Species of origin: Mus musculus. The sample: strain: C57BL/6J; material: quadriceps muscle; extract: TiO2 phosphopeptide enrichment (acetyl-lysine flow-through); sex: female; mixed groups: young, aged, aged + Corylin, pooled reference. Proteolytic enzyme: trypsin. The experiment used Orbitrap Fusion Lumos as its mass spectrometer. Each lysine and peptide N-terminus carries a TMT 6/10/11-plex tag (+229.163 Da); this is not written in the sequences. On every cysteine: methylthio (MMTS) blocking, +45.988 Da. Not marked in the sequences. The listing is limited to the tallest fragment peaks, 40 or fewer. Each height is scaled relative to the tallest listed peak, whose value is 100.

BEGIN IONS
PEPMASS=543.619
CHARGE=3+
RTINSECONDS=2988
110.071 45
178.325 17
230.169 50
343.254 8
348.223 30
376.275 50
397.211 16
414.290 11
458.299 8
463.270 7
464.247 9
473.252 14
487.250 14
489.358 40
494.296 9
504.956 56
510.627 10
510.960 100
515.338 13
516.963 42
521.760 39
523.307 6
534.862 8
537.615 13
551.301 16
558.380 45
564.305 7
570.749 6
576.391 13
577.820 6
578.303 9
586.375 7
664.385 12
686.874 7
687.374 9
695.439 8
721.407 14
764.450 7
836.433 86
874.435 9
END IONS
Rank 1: FSSLGDHS[+79.9663]LK
Probability correct: 99%
Other candidates: none
Modified residues: phosphorylation on S8; Formula: C64[13C]8H116N15[15N]2O23P; Explained intensity: 69%; Bond coverage: 7 of 9; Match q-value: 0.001; Species: Mus musculus
Peak labels: 110.07: H immonium | 230.17: intact tag | 348.22: y4-H3PO4++ | 376.28: y1+ | 397.21: y4++ | 487.25: b7++ | 489.36: y2+ | 510.96: prec-H3PO4+++ | 521.76: b8-H3PO4++ | 523.31: a3+ | 537.62: prec-H2O+++ | 551.30: b3+ | 558.38: y3-H3PO4+ | 570.75: b8++ | 577.82: y9-H3PO4++ | 578.30: b9-H3PO4++ | 664.39: b4+ | 695.44: y4-H3PO4+ | 721.41: b5+ | 836.43: b6+